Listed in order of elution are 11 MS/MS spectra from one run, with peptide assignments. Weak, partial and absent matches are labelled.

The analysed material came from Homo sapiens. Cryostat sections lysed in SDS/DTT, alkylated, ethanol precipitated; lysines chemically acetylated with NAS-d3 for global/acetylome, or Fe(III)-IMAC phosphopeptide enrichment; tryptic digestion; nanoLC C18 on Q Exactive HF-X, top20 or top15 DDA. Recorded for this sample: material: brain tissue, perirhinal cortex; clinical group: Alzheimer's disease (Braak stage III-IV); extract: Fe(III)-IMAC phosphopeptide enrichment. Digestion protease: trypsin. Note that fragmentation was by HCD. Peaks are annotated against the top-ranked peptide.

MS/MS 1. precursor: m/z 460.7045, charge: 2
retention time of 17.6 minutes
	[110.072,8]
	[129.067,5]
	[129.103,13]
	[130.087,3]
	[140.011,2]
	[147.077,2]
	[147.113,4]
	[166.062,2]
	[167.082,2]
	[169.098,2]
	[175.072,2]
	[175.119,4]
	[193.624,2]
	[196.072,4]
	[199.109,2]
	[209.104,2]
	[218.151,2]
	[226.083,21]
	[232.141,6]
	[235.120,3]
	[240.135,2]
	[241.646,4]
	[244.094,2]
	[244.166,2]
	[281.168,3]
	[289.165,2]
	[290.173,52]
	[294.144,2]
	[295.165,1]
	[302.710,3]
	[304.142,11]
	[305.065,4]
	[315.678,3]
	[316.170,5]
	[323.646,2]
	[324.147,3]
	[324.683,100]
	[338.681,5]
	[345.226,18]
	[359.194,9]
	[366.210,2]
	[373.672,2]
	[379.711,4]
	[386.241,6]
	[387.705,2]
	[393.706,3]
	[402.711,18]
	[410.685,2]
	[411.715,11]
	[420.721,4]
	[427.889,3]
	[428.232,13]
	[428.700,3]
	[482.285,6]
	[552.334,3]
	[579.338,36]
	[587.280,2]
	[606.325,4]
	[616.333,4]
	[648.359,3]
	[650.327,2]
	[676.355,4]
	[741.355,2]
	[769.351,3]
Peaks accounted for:
y1 175.119
y2 232.141
y3 345.226
y4 482.285
y4^2+ 241.646
y5 579.338
y5^2+ 290.173
y6^2+ 373.672
b2 175.072
y6-H3PO4 648.359
y6-H3PO4^2+ 324.683
b3-H3PO4 244.094
a2 147.077
prec-H3PO4^2+ 411.715
internal PH 235.120
imm. H 110.072
Candidates: {"SSS[Phospho]PHLGR": "99%"}
Modified residues: phosphorylation on S3
Formula: C34H58N13O15P
Precursor mass error: +3.4 ppm
Precursor neutral mass: 919.394 Da

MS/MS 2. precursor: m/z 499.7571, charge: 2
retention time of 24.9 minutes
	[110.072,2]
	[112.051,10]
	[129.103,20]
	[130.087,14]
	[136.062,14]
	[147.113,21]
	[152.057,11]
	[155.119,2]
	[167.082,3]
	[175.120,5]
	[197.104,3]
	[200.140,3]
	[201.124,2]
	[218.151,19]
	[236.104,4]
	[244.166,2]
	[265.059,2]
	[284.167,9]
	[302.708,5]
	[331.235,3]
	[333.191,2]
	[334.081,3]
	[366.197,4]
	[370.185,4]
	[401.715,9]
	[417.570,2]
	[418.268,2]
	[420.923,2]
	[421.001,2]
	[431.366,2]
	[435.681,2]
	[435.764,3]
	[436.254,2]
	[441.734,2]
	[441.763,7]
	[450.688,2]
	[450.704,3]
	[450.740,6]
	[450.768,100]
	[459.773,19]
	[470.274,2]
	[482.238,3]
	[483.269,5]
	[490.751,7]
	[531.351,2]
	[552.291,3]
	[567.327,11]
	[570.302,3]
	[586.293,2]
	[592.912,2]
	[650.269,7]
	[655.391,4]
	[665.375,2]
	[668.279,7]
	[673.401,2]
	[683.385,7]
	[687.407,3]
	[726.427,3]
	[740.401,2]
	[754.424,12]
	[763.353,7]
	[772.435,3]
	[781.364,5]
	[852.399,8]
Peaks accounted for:
y1 147.113
y2 218.151
y3 331.235
y4 418.268
y5 531.351
b6 668.279
b7 781.364
b8 852.399
y1-H2O 129.103
y1-NH3 130.087
y2-H2O 200.140
y2-NH3 201.124
y7-H3PO4 687.407
b2-NH3 197.104
b4-H3PO4 370.185
b5-H3PO4 483.269
b6-H3PO4 570.302
b6-H2O 650.269
b7-H3PO4 683.385
b7-H2O 763.353
b8-H3PO4 754.424
prec-H3PO4^2+ 450.768
prec-H2O^2+ 490.751
Candidates: {"GRSS[Phospho]LSLAK": "55%", "GRS[Phospho]SLSLAK": "45%"}
Precursor neutral mass: 997.500 Da

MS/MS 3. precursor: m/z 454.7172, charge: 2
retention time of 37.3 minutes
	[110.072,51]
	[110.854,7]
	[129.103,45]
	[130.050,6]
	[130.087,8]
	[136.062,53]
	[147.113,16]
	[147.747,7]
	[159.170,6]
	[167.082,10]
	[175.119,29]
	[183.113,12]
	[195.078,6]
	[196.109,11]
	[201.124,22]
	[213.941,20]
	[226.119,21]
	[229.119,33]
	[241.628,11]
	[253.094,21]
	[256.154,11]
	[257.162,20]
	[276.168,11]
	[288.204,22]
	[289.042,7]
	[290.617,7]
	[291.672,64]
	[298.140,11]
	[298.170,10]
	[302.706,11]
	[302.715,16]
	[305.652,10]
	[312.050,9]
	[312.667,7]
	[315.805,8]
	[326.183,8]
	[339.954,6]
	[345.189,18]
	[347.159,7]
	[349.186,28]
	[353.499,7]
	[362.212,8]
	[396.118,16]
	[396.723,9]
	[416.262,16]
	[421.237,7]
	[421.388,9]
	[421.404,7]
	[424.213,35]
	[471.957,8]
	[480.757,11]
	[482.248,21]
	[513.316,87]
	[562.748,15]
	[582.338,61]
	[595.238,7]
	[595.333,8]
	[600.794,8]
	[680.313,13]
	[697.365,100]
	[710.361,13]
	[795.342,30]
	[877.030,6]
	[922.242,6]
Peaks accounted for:
y1 175.119
y2 288.204
y3 416.262
y4 513.316
y4^2+ 257.162
y5 680.313
y6 795.342
b2 229.119
b3 396.118
y5-H3PO4 582.338
y5-H3PO4^2+ 291.672
y6-H3PO4 697.365
y6-H3PO4^2+ 349.186
b3-H3PO4 298.140
a2 201.124
internal PQ 226.119
Candidates: {"LDS[Phospho]PQIR": "99%"}
Modified residues: phosphorylation on S3
Formula: C35H62N11O15P
Precursor mass error: +3.7 ppm
Precursor neutral mass: 907.420 Da

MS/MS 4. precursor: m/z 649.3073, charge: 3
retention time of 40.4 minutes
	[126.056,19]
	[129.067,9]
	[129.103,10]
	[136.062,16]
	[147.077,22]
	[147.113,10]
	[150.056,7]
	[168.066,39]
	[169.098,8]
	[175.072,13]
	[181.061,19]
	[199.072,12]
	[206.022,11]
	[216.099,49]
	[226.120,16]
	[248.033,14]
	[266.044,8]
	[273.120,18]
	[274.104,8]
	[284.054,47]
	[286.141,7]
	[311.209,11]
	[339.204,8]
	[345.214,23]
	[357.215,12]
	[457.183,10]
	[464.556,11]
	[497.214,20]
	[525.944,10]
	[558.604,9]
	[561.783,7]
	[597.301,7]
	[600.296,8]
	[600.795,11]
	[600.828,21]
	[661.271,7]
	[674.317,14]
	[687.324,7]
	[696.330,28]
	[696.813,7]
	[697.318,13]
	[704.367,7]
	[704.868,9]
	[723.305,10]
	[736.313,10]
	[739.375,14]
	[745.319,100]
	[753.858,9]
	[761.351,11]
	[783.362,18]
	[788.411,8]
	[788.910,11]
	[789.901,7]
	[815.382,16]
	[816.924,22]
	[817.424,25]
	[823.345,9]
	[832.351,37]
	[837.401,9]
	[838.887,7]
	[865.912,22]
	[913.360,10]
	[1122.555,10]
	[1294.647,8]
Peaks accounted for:
y1 147.113
y3 345.214
y6 739.375
y12^2+ 696.813
y15^2+ 837.401
y15^3+ 558.604
y16^2+ 865.912
b2 216.099
b3 273.120
y1-H2O 129.103
y10-H3PO4 1122.555
y10-H3PO4^2+ 561.783
y11-H3PO4^2+ 597.301
y12-H3PO4 1294.647
y13-H3PO4^2+ 704.367
y15-H3PO4^2+ 788.411
y16-H3PO4^2+ 816.924
b2-NH3 199.072
internal GPA 226.120
internal GPAL 339.204
internal ALTA 357.215
y13-H3PO4^2+ 13C 704.868
y15-H3PO4^2+ 13C 788.910
y16-H3PO4^2+ 13C 817.424
Candidates: {"SQGPALTASQS[Phospho]VHEQPTK": "55%", "SQGPALTAS[Phospho]QSVHEQPTK": "45%"}
Precursor neutral mass: 1944.900 Da

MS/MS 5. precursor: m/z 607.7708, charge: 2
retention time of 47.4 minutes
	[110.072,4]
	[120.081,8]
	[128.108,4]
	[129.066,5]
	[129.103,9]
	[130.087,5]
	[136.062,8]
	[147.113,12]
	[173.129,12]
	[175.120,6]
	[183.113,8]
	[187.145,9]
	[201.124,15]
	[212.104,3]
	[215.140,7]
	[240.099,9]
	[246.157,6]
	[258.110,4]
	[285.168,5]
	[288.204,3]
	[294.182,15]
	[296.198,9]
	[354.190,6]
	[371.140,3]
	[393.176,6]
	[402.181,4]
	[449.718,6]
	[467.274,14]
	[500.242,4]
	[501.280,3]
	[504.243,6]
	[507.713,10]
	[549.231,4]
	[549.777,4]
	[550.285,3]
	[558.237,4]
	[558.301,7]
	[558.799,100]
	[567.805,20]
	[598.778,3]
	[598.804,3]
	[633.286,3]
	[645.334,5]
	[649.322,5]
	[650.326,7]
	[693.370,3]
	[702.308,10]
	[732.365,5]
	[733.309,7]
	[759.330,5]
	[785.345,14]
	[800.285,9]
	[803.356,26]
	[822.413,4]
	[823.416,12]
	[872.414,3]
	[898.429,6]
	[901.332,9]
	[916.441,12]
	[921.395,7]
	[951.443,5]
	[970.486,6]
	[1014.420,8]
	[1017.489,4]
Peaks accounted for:
y1 175.120
y2 246.157
y4 504.243
y5 633.286
y6 800.285
y7 901.332
y8 1014.420
y8^2+ 507.713
y9^2+ 558.237
b2 201.124
y6-H3PO4 702.308
y7-H3PO4 803.356
y7-H3PO4^2+ 402.181
y8-H3PO4 916.441
y9-H3PO4 1017.489
y9-H2O^2+ 549.231
b2-H2O 183.113
b3-H2O 296.198
a2 173.129
Candidates: {"VTLTS[Phospho]EEEAR": "99%"}
Modified residues: phosphorylation on S5
Formula: C46H80N13O23P
Precursor mass error: +3.5 ppm
Precursor neutral mass: 1213.527 Da

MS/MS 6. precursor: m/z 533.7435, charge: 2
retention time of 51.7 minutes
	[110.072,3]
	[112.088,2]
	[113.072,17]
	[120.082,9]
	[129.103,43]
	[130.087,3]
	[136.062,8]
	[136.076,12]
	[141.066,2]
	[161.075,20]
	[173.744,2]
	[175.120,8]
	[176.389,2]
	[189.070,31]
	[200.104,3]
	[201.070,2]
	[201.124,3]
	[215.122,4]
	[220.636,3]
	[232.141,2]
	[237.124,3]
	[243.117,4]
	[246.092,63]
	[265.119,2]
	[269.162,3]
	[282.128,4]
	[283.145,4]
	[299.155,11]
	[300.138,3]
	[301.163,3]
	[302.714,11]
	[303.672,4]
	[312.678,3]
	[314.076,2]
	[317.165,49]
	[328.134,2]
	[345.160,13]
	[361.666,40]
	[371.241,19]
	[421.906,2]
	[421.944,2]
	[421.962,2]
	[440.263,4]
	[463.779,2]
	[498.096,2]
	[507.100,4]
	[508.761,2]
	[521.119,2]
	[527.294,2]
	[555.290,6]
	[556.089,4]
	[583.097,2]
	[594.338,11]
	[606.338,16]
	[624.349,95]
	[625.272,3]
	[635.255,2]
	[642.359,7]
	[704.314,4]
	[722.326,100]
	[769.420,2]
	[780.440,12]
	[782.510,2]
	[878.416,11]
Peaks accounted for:
y1 175.120
y3 371.241
y5 625.272
y6 722.326
y6^2+ 361.666
y8 878.416
b2 189.070
b3 246.092
b4 345.160
y4-H3PO4 440.263
y5-H3PO4 527.294
y6-H3PO4 624.349
y6-H2O 704.314
y6-H3PO4^2+ 312.678
y8-H3PO4 780.440
a2 161.075
a4 317.165
imm. R-NH3 112.088
Candidates: {"GMGVPSS[Phospho]PVR": "98%"}
Modified residues: phosphorylation on S7
Formula: C41H72N13O16PS
Precursor mass error: +4.3 ppm
Precursor neutral mass: 1065.472 Da

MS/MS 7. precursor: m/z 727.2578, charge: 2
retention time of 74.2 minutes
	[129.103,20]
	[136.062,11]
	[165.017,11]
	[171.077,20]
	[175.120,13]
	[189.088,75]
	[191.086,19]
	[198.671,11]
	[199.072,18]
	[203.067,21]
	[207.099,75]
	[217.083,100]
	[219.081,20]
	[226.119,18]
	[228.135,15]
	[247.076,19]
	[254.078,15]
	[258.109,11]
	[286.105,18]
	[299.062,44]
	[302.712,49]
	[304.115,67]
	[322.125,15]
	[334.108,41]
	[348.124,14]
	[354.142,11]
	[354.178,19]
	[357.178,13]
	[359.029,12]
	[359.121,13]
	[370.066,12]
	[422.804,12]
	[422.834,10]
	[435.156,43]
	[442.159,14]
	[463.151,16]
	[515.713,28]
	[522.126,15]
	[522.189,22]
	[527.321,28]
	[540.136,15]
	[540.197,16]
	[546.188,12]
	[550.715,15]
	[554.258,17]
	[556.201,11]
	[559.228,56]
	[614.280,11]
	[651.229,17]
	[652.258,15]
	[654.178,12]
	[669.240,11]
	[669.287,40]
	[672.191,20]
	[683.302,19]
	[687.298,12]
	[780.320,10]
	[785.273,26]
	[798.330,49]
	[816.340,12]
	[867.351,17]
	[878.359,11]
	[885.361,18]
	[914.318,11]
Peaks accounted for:
y2 207.099
y3 322.125
y5 540.197
y6 669.240
b2 203.067
b3 370.066
b6 672.191
b7 785.273
b8 914.318
y2-H2O 189.088
y3-H2O 304.115
y4-H2O 435.156
y5-H2O 522.189
y6-H2O 651.229
y8-H2O 878.359
b4-H3PO4 359.121
b5-H2O 540.136
b6-H2O 654.178
b7-H3PO4 687.298
b8-H3PO4 816.340
internal SMD 334.108
internal ESM 348.124
internal NLE 357.178
internal ESMD 463.151
Candidates: {"DSS[Phospho]STNLESMDTS": "80%", "DSSS[Phospho]TNLESMDTS": "10%", "DS[Phospho]SSTNLESMDTS": "5%"}
Precursor neutral mass: 1452.501 Da

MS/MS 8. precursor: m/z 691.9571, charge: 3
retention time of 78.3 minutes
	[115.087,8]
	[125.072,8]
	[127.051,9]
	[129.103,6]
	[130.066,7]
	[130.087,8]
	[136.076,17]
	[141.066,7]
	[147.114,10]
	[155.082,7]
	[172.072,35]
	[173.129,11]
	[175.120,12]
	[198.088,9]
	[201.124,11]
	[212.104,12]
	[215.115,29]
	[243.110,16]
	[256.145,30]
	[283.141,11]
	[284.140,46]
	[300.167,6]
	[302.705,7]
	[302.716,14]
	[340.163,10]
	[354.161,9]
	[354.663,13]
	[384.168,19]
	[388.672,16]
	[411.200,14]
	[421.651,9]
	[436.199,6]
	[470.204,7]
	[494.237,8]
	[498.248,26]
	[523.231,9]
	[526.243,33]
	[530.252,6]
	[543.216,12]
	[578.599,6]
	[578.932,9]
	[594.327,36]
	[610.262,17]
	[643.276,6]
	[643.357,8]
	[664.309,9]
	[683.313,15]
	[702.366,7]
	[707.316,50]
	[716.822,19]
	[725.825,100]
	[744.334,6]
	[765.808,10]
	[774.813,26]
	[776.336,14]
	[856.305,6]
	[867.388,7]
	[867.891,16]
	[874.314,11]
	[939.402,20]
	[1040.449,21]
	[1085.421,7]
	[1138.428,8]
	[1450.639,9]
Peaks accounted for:
y1 175.120
y3 436.199
y4 523.231
y5 610.262
y6 707.316
y6^2+ 354.161
y7 874.314
y9 1138.428
y14^2+ 774.813
b3 172.072
b4 243.110
b5 340.163
b6 526.243
y7-H3PO4 776.336
y7-H2O 856.305
y7-H3PO4^2+ 388.672
y8-H3PO4 939.402
y8-H3PO4^2+ 470.204
y9-H3PO4 1040.449
y14-H3PO4 1450.639
y14-H3PO4^2+ 725.825
y14-H2O^2+ 765.808
y16-H3PO4^2+ 867.388
a4 215.115
a6 498.248
internal PG 155.082
internal PGG 212.104
internal PW-CO 256.145
internal GGAP 283.141
internal PW 284.140
internal PGGAQ 411.200
imm. Y 136.076
Candidates: {"GGGAPWPGGAQTYS[Phospho]PSSTC[Carbamidomethyl]R": "99%"}
Modified residues: phosphorylation on S14 and carbamidomethylation on C19
Formula: C84H125N26O32PS
Precursor mass error: +4.0 ppm
Precursor neutral mass: 2072.849 Da

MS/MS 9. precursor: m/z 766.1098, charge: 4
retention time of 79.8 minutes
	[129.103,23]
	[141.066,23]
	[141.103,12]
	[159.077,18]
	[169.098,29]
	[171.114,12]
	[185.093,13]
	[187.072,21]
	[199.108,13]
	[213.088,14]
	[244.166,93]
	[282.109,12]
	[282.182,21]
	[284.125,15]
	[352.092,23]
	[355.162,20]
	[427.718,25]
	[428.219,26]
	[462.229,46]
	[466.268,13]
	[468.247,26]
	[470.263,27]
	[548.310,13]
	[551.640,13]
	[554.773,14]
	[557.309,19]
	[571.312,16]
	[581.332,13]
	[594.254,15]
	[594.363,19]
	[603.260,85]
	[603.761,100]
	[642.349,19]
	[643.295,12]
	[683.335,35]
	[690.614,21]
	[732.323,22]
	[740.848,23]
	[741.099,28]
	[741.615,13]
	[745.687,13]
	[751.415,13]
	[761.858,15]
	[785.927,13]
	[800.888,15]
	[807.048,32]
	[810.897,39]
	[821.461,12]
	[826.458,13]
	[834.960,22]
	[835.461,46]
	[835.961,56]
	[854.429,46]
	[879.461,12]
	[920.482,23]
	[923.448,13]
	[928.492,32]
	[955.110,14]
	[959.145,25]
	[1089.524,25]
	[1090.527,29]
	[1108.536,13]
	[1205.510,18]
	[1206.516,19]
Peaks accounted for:
y2 244.166
y14^2+ 800.888
y21^3+ 807.048
y25^3+ 955.110
y26^4+ 740.848
b2 199.108
b6 643.295
y1-H2O 129.103
y8-H2O 854.429
y8-H2O^2+ 427.718
a2 171.114
prec-H3PO4^4+ 741.615
prec-NH3^4+ 761.858
y8-H2O^2+ 13C 428.219
y26^4+ 13C 741.099
Candidates: {"TPDSLEPS[Phospho]PLKESPC[Carbamidomethyl]RDSLESSPVEPK": "25%", "TPDSLEPSPLKES[Phospho]PC[Carbamidomethyl]RDSLESSPVEPK": "15%", "TPDSLEPSPLKESPC[Carbamidomethyl]RDSLESS[Phospho]PVEPK": "10%", "TPDSLEPSPLKESPC[Carbamidomethyl]RDSLES[Phospho]SPVEPK": "10%"}
Precursor neutral mass: 3060.410 Da

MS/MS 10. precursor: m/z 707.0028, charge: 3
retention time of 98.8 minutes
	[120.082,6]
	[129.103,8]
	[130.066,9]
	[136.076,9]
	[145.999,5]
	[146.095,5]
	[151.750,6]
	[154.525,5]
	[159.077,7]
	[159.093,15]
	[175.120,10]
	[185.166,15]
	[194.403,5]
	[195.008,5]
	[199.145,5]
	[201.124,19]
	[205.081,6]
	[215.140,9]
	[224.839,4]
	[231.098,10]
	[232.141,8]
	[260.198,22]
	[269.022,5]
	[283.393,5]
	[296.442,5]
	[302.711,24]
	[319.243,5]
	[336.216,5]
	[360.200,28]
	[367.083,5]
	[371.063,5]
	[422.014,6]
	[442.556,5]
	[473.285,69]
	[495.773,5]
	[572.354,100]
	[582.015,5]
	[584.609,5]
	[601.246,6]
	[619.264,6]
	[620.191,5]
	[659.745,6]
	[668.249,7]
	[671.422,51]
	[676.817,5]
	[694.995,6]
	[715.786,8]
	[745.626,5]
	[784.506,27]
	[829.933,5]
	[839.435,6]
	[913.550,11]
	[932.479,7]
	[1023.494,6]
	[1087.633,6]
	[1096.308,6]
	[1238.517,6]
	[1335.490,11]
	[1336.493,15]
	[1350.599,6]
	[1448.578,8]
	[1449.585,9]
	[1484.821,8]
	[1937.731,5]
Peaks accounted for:
y1 175.120
y2 232.141
y3 360.200
y4 473.285
y5 572.354
y6 671.422
y6^2+ 336.216
y7 784.506
y8 913.550
b2 159.077
b11 1335.490
b11^2+ 668.249
b12 1448.578
b11-H3PO4^2+ 619.264
b12-H3PO4 1350.599
b12-H2O^2+ 715.786
internal VV 199.145
internal ET 231.098
internal WES[Phospho]H 620.191
imm. W 159.093
b11 13C 1336.493
b12 13C 1449.585
Candidates: {"GTWES[Phospho]HPETTELVVLQGR": "55%", "GTWESHPET[Phospho]TELVVLQGR": "30%", "GTWESHPETT[Phospho]ELVVLQGR": "10%"}
Precursor neutral mass: 2117.987 Da

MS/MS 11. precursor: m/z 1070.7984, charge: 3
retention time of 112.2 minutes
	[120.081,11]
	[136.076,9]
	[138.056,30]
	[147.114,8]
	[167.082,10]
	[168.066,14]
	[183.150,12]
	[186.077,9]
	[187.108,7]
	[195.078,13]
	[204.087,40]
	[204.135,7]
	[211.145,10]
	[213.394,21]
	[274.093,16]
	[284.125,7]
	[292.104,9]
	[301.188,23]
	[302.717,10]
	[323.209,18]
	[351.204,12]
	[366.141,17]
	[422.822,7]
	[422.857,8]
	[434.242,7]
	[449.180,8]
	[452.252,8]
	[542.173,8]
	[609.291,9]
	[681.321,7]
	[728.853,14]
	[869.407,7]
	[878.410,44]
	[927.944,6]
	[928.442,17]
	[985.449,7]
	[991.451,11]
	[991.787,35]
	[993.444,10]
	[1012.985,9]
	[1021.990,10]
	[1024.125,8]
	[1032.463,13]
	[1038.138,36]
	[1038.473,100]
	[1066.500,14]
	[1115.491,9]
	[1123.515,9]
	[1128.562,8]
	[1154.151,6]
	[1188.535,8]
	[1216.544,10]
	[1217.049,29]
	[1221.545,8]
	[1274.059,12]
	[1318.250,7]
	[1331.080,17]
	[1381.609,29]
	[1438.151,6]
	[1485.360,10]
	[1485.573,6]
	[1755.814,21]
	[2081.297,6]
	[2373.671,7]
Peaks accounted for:
y1 147.114
y2 204.135
y3 301.188
y8 928.442
y13^2+ 728.853
y16 1755.814
y16^2+ 878.410
y17^2+ 927.944
y20^2+ 1123.515
y22^2+ 1216.544
y23^2+ 1274.059
y24^2+ 1331.080
y25^2+ 1381.609
y26^2+ 1438.151
y27^3+ 991.451
b4 449.180
y2-NH3 187.108
y16-H2O^2+ 869.407
b4-H3PO4 351.204
b5-H3PO4 452.252
b7-H3PO4 681.321
prec-H3PO4^3+ 1038.138
imm. F 120.081
imm. Y 136.076
y27^3+ 13C 991.787
prec-H3PO4^3+ 13C 1038.473
Candidates: {"AS[Phospho]PITNDGEDEFVPSDGLDKDEYTFSPGK": "90%"}
Modified residues: phosphorylation on S2
Formula: C136H201N32O56P
Precursor mass error: +4.1 ppm
Precursor neutral mass: 3209.373 Da